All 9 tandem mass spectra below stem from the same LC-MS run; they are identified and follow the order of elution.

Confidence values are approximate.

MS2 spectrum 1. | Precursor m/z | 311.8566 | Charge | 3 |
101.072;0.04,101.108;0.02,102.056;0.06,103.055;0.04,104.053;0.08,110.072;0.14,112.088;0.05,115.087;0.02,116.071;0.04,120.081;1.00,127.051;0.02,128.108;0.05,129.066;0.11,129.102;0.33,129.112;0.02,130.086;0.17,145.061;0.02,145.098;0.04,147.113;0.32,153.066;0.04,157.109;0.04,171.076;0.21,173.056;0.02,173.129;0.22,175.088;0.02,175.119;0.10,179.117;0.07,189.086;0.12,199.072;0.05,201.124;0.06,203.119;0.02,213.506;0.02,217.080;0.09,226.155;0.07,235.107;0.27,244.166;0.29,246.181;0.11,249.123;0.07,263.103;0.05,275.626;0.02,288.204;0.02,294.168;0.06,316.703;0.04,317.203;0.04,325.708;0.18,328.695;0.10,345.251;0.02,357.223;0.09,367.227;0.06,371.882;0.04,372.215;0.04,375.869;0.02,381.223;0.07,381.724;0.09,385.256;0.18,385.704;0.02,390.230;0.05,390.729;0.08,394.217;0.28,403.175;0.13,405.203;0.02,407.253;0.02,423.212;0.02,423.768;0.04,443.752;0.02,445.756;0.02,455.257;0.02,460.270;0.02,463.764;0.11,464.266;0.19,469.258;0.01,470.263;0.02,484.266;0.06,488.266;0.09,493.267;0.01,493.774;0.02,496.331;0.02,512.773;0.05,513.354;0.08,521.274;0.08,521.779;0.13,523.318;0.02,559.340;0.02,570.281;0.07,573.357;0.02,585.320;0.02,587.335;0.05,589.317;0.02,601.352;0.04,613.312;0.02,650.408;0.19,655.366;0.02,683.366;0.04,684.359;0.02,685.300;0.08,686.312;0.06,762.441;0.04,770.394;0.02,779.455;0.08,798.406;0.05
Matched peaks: 147.113 y1 +K | 246.181 y2 +V | 345.251 y3 +V | 173.129 y3²⁺ | 367.227 y6²⁺ +RMT | 423.768 y7²⁺ +L | 201.124 b2 +SL | 357.223 b3 +R | 179.117 b3²⁺ | 488.266 b4 +M | 589.317 b5 +T | 129.102 y1-H2O | 130.086 y1-NH3 | 470.263 b4-H2O | 460.270 a4 | 101.108 imm. K | 104.053 imm. M | 112.088 imm. R-NH3 | 129.112 imm. R
Ranked matches:
1) SLRMTVVK	99%
PTMs: none
Calculated mass: 932.5477 Da
Backbone bonds with an ion: 7 of 7
Stretches of unproven order: none

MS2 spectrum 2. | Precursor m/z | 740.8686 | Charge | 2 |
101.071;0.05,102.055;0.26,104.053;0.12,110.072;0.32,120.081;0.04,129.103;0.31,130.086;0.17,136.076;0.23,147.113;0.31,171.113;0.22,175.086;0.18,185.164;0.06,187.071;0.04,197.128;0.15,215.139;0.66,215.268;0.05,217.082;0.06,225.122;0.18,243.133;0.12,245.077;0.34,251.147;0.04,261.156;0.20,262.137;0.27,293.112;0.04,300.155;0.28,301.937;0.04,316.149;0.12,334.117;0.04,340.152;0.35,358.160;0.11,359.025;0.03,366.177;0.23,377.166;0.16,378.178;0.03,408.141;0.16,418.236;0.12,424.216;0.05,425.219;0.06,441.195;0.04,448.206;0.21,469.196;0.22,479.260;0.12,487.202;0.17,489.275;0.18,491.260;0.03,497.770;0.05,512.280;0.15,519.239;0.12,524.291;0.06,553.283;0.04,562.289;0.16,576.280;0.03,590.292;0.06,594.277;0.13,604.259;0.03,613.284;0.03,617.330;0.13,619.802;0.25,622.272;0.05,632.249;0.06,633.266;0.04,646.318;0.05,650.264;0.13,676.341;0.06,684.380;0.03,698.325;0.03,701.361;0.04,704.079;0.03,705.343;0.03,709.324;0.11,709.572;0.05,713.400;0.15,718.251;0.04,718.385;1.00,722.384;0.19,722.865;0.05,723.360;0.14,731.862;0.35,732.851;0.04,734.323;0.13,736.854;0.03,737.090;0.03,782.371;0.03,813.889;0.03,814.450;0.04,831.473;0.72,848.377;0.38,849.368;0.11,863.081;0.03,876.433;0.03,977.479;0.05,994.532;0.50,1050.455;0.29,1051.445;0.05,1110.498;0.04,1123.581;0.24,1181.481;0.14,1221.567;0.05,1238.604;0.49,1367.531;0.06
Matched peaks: 147.113 y1 +K | 262.137 y2 +D | 418.236 y3 +R | 489.275 y4 +A | 617.330 y5 +Q | 718.385 y6 +T | 831.473 y7 +I | 994.532 y8 +Y | 497.770 y8²⁺ | 1123.581 y9 +E | 562.289 y9²⁺ | 1238.604 y10 +D | 619.802 y10²⁺ | 676.341 y11²⁺ +I | 243.133 b2 +EI | 358.160 b3 +D | 487.202 b4 +E | 650.264 b5 +Y | 129.103 y1-H2O | 130.086 y1-NH3 | 701.361 y6-NH3 | 814.450 y7-NH3 | 553.283 y9-H2O²⁺ | 1221.567 y10-NH3 | 225.122 b2-H2O | 340.152 b3-H2O | 469.196 b4-H2O | 632.249 b5-H2O | 102.055 a1 | 215.139 a2 | 622.272 a5 | 731.862 precursor-H2O²⁺ | 217.082 internal DE-CO | 245.077 internal DE | 293.112 internal EY | 408.141 internal DEY | 101.071 imm. Q | 136.076 imm. Y
Ranked matches:
1) EIDEYITQARDK	99%
PTMs: none
Calculated mass: 1479.7205 Da
Backbone bonds with an ion: 11 of 11
Stretches of unproven order: none

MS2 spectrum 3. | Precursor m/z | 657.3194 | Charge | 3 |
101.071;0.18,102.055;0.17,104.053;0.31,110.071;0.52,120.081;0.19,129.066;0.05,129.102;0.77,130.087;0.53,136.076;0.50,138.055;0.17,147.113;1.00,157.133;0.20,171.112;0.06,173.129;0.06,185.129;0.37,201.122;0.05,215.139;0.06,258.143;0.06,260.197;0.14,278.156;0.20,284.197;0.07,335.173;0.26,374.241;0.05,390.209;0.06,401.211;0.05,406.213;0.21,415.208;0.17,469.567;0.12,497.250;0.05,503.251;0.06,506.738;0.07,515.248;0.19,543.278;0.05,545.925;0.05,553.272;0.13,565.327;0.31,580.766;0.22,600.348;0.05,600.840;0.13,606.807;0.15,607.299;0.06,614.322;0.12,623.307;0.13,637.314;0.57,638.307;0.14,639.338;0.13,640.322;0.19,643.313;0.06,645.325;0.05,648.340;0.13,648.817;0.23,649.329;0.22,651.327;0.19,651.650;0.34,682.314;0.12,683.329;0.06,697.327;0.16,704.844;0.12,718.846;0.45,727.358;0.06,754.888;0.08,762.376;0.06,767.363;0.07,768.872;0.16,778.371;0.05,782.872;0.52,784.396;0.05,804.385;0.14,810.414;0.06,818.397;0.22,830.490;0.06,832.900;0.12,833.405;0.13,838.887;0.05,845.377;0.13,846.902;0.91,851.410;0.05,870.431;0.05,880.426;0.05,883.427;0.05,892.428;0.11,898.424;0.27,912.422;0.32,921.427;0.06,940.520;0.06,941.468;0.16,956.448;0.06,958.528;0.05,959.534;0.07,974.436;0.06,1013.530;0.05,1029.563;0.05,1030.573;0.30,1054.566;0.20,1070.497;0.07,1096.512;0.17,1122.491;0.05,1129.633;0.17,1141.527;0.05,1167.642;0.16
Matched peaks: 147.113 y1 +K | 278.156 y2 +M | 335.173 y3 +G | 406.213 y4 +A | 697.327 y6 +YQ | 810.414 y7 +I | 941.468 y8 +M | 1070.497 y9 +E | 1141.527 y10 +A | 415.208 b6²⁺ | 515.248 b8²⁺ +AE | 580.766 b9²⁺ +M | 637.314 b10²⁺ +I | 718.846 b11²⁺ +Y | 782.872 b12²⁺ +Q | 818.397 b13²⁺ +A | 846.902 b14²⁺ +G | 912.422 b15²⁺ +M | 129.102 y1-H2O | 130.087 y1-NH3 | 898.424 y15-H2O²⁺ | 683.329 b5-NH3 | 883.427 b7-NH3 | 506.738 b8-NH3²⁺ | 651.327 precursor-H2O³⁺ | 651.650 precursor-NH3³⁺ | 129.066 internal AG | 101.071 imm. Q | 102.055 imm. E | 104.053 imm. M | 136.076 imm. Y
Ranked matches:
1) RRQMQEAEMIYQAGMK	99%
PTMs: none
Calculated mass: 1968.9332 Da
Backbone bonds with an ion: 10 of 15
Stretches of unproven order: R1-E6

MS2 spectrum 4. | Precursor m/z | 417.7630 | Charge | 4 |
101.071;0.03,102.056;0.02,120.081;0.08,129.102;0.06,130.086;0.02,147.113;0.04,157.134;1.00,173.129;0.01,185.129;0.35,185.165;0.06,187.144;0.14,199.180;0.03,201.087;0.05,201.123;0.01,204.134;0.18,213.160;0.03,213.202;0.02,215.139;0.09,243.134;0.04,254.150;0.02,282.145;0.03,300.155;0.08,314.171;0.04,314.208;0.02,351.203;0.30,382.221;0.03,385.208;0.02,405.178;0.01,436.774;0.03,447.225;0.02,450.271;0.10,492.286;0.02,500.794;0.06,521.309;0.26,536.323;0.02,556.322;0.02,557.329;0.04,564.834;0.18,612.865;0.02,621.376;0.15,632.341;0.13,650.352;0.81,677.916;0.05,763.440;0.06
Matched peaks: 147.113 y1 +K | 436.774 y8²⁺ | 536.323 y10²⁺ +AQ | 564.834 y11²⁺ +G | 621.376 y12²⁺ +I | 677.916 y13²⁺ +L | 215.139 b2 +TL | 314.208 b3 +V | 129.102 y1-H2O | 130.086 y1-NH3 | 492.286 y9-NH3²⁺ | 556.322 y11-NH3²⁺ | 612.865 y12-NH3²⁺ | 187.144 a2 | 101.071 imm. Q
Ranked matches:
1) TLVLIGAQGVGRRSLK	90%
PTMs: none
Calculated mass: 1667.0206 Da
Backbone bonds with an ion: 7 of 15
Stretches of unproven order: T1-L2, A7-Q8, G9-L15
Apparently also in the isolation window: ALEAVFGK [z=2] - 185.129 b2 | 204.134 y2 | 314.171 b3 | 351.203 y3 | 385.208 b4 | 450.271 y4 | 521.309 y5 | 650.352 y6

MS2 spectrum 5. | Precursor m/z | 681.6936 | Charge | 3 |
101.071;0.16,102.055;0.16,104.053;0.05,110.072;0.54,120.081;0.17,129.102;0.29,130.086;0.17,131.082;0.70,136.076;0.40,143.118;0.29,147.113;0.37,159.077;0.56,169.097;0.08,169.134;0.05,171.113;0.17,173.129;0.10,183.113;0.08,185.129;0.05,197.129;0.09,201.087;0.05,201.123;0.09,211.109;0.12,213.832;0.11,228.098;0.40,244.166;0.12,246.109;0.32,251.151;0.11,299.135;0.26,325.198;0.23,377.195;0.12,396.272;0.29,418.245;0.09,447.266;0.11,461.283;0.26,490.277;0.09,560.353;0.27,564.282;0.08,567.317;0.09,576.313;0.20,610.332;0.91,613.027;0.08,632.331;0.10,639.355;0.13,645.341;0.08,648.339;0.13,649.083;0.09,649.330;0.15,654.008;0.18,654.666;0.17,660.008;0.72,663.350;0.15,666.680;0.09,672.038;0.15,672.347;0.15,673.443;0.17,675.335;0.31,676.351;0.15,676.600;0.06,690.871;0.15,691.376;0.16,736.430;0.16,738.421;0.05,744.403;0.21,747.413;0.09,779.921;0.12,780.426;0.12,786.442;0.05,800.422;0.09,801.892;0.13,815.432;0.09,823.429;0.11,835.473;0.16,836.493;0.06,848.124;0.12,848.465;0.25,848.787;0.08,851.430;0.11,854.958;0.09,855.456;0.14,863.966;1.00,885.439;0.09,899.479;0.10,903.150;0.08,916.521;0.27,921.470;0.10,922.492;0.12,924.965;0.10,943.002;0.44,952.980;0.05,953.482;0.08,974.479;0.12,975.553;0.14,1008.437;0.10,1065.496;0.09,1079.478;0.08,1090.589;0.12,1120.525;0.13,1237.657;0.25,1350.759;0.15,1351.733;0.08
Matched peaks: 147.113 y1 +K | 461.283 y4 +SAR | 560.353 y5 +V | 673.443 y6 +L | 975.553 y9 +SSQ | 1090.589 y10 +D | 1237.657 y11 +F | 744.403 y13²⁺ +HL | 779.921 y14²⁺ +A | 815.432 y15²⁺ +A | 863.966 y16²⁺ +P | 899.479 y17²⁺ +A | 943.002 y18²⁺ +S | 159.077 b2 +SA | 246.109 b3 +S | 953.482 b10 | 129.102 y1-H2O | 130.086 y1-NH3 | 610.332 y11-H2O²⁺ | 854.958 y16-H2O²⁺ | 855.456 y16-NH3²⁺ | 228.098 b3-H2O | 299.135 b4-H2O | 131.082 a2 | 169.097 internal AP | 251.151 internal HL | 377.195 internal PAAH | 490.277 internal PAAHL | 101.071 imm. Q | 110.072 imm. H | 120.081 imm. F | 780.426 y14²⁺+i
Ranked matches:
1) SASAPAAHLFDSSQLVSARK	99%
PTMs: none
Calculated mass: 2042.0545 Da
Backbone bonds with an ion: 13 of 19
Stretches of unproven order: S1-A2, H8-L9, S12-Q14, S17-R19

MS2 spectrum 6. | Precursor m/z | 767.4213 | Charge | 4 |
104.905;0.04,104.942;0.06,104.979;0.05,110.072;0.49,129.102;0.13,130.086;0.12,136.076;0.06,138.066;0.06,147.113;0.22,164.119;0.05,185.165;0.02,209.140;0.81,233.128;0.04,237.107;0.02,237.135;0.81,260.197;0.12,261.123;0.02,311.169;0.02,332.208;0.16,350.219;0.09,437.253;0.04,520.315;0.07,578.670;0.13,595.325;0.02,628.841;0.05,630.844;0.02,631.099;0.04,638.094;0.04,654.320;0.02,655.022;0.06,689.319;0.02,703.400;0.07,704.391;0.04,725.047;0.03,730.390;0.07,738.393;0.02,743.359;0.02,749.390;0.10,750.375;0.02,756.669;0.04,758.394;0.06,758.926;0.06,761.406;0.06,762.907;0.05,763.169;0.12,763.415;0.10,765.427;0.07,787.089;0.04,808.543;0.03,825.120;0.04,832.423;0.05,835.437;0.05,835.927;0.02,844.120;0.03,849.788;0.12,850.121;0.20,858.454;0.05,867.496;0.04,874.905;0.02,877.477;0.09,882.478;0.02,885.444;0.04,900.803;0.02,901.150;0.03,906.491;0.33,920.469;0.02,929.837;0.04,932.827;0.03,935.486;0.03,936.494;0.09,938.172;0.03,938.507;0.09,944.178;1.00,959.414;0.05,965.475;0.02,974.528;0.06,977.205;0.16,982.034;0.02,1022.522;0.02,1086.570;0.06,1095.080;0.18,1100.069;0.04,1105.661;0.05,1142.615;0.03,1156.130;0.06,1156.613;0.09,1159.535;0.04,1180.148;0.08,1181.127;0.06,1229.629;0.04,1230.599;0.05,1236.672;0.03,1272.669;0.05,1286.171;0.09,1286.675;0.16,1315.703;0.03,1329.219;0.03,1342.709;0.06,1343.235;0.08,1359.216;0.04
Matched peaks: 147.113 y1 +K | 260.197 y2 +I | 520.315 y4 +PY | 703.400 y12²⁺ | 982.034 y16²⁺ | 655.022 y16³⁺ | 1095.080 y18²⁺ +PE | 730.390 y18³⁺ | 1180.148 y20²⁺ +GI | 787.089 y20³⁺ | 1236.672 y21²⁺ +L | 858.454 y22³⁺ +T | 1315.703 y23²⁺ +G | 877.477 y23³⁺ | 1359.216 y24²⁺ +S | 906.491 y24³⁺ | 944.178 y25³⁺ +L | 977.205 y26³⁺ +V | 237.135 b2 +HV | 350.219 b3 +L | 437.253 b4 +S | 595.325 b6 +GT | 765.427 b8 +LG | 1342.709 b13 | 849.788 b23³⁺ | 936.494 b25³⁺ +PY | 129.102 y1-H2O | 130.086 y1-NH3 | 832.423 y7-NH3 | 1086.570 y18-NH3²⁺ | 1142.615 y19-H2O²⁺ | 332.208 b3-H2O | 209.140 a2 | 762.907 precursor-H2O⁴⁺ | 763.169 precursor-NH3⁴⁺ | 233.128 internal PY-CO | 261.123 internal PY | 110.072 imm. H | 136.076 imm. Y | 763.415 precursor-NH3⁴⁺+i | 850.121 b23³⁺+i
Ranked matches:
1) HVLSGTLGIPEHTYRSRVTLSNQPYIK	99%
PTMs: none
Calculated mass: 3065.6411 Da
Backbone bonds with an ion: 15 of 26
Stretches of unproven order: P10-E11, H12-T13, Y14-R15, S16-Q23, P24-Y25

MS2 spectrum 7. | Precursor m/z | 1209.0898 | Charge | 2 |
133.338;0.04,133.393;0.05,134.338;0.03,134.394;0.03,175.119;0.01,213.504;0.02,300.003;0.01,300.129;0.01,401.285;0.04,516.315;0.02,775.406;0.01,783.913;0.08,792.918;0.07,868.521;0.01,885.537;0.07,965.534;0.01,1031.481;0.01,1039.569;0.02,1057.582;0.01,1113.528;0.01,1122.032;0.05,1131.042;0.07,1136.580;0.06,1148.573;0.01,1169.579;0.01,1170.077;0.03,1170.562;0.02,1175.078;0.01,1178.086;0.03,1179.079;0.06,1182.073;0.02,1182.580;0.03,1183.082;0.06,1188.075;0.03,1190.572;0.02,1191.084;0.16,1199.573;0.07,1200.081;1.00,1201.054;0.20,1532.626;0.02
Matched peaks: 175.119 y1 +R | 401.285 y3 +II | 516.315 y4 +D | 885.537 y7 +GRR | 1057.582 y9 +GD | 792.918 y14²⁺ | 1131.042 y21²⁺ | 1031.481 b11 | 1532.626 b16 | 1122.032 b22²⁺ | 868.521 y7-NH3 | 1039.569 y9-H2O | 783.913 y14-H2O²⁺ | 1113.528 b22-NH3²⁺ | 1200.081 precursor-H2O²⁺
Ranked matches:
1) GVSGSCNIDVVCPEGDGRRDIIR	90%
PTMs: none
Calculated mass: 2416.1587 Da
Backbone bonds with an ion: 8 of 22
Stretches of unproven order: G1-V2, S3-D9, C12-E14, G15-D16, G17-R19

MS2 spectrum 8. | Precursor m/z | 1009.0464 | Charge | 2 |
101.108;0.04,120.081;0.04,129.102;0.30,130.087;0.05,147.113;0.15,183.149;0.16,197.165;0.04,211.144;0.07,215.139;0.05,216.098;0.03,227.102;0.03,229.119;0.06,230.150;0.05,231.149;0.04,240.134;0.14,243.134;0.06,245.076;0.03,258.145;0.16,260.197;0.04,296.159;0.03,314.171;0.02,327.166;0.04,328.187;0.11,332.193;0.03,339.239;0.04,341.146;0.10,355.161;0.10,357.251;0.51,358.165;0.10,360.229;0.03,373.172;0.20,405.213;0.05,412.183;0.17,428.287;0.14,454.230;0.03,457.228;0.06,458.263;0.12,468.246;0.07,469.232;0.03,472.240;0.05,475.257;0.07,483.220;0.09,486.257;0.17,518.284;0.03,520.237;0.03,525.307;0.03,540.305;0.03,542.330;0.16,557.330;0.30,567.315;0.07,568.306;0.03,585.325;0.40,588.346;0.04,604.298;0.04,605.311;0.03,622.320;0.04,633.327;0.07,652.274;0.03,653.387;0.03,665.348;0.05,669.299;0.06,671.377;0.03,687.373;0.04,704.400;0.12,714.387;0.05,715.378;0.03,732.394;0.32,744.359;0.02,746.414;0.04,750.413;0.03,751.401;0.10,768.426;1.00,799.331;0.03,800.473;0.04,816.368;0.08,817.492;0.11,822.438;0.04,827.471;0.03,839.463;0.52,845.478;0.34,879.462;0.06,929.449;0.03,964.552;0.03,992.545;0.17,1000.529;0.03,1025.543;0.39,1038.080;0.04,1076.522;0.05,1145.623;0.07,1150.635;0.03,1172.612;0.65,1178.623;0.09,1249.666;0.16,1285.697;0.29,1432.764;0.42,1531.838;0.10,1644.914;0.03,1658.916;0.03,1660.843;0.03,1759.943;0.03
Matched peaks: 147.113 y1 +K | 260.197 y2 +L | 357.251 y3 +P | 428.287 y4 +A | 542.330 y5 +N | 671.377 y6 +E | 768.426 y7 +P | 839.463 y8 +A | 1025.543 y9 +W | 1172.612 y10 +F | 1285.697 y11 +I | 1432.764 y12 +F | 1531.838 y13 +V | 1644.914 y14 +L | 1759.943 y15 +D | 258.145 b2 +KE | 373.172 b3 +D | 486.257 b4 +L | 585.325 b5 +V | 732.394 b6 +F | 845.478 b7 +I | 992.545 b8 +F | 1178.623 b9 +W | 1249.666 b10 +A | 1660.843 b14 | 129.102 y1-H2O | 130.087 y1-NH3 | 339.239 y3-H2O | 525.307 y5-NH3 | 750.413 y7-H2O | 751.401 y7-NH3 | 822.438 y8-NH3 | 240.134 b2-H2O | 355.161 b3-H2O | 468.246 b4-H2O | 469.232 b4-NH3 | 567.315 b5-H2O | 714.387 b6-H2O | 827.471 b7-H2O | 665.348 b11-NH3²⁺ | 101.108 a1 | 230.150 a2 | 458.263 a4 | 557.330 a5 | 704.400 a6 | 964.552 a8 | 1150.635 a9 | 1000.529 precursor-NH3²⁺ | 183.149 internal PL-CO | 211.144 internal PL | 227.102 internal PE | 229.119 internal DL | 245.076 internal ED | 328.187 internal DLV | 341.146 internal PEN | 360.229 internal LVF | 412.183 internal APEN | 457.228 internal EDLV | 475.257 internal DLVF | 622.320 internal PENAPL | 120.081 imm. F
Ranked matches:
1) KEDLVFIFWAPENAPLK	99%
PTMs: none
Calculated mass: 2016.0720 Da
Backbone bonds with an ion: 15 of 16
Stretches of unproven order: K1-E2

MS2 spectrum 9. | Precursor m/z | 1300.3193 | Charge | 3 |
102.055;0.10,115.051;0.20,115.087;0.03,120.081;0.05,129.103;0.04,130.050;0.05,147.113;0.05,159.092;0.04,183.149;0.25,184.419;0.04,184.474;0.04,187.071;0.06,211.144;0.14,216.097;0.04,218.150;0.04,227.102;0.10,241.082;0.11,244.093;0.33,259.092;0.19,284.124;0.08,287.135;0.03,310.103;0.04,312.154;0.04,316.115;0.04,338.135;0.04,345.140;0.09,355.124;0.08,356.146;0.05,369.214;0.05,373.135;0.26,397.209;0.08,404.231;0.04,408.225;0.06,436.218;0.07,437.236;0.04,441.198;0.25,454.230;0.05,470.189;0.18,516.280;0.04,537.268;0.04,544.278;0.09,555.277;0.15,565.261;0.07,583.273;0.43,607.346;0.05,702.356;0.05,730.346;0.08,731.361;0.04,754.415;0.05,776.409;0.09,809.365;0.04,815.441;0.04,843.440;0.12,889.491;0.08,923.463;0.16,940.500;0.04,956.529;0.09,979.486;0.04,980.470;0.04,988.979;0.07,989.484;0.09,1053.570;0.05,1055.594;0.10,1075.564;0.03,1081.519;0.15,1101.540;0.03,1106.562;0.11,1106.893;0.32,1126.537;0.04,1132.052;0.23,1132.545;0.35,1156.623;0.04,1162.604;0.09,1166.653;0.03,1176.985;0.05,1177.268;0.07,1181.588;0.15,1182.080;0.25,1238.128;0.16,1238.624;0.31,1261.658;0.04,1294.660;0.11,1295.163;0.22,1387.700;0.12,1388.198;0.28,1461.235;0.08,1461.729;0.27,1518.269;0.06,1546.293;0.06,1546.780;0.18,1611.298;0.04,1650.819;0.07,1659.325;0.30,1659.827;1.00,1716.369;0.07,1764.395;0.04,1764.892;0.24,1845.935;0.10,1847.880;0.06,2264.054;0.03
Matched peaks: 147.113 y1 +K | 776.409 y6 | 889.491 y7 +L | 1075.564 y8 +W | 1162.604 y9 +S | 1261.658 y10 +V | 1845.935 y15 | 923.463 y15²⁺ | 988.979 y16²⁺ +M | 1081.519 y18²⁺ +GQ | 1132.052 y19²⁺ +T | 1181.588 y20²⁺ +V | 1238.128 y21²⁺ +L | 1294.660 y22²⁺ +L | 1387.700 y23²⁺ +W | 1461.235 y24²⁺ +F | 1546.293 y26²⁺ +GL | 1659.325 y28²⁺ +PE | 1764.395 y30²⁺ +PL | 115.051 b2 +GG | 129.103 y1-H2O | 544.278 y4-NH3 | 980.470 y16-NH3²⁺ | 1650.819 y28-NH3²⁺ | 284.124 internal PEG | 287.135 internal TGQ | 345.140 internal SQE | 397.209 internal LPEG | 607.346 internal PLPEGL | 102.055 imm. E | 120.081 imm. F | 159.092 imm. W | 989.484 y16²⁺+i | 1132.545 y19²⁺+i | 1182.080 y20²⁺+i | 1238.624 y21²⁺+i | 1295.163 y22²⁺+i | 1388.198 y23²⁺+i | 1461.729 y24²⁺+i | 1659.827 y28²⁺+i
Ranked matches:
1) GGKEPLPEGLFWLLVTGQMPTEEQVSWLSQEWVK	90%
PTMs: none
Calculated mass: 3897.9651 Da
Backbone bonds with an ion: 19 of 33
Stretches of unproven order: K3-E4, P5-L6, P7-E8, G9-L10, G17-Q18, P20-Q24, S29-V33

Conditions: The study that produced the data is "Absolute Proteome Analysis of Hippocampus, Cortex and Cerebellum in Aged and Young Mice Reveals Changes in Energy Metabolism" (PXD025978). Derived from Mus musculus. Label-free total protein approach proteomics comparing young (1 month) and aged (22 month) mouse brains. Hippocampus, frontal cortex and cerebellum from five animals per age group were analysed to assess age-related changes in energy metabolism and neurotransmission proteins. Experimental condition: strain: C57BL/10J; extract: SDS lysate, MED FASP LysC and trypsin digest. Proteins were subjected to digestion with trypsin. The mass spectrometer used was Q Exactive HF, with HCD as the fragmentation method.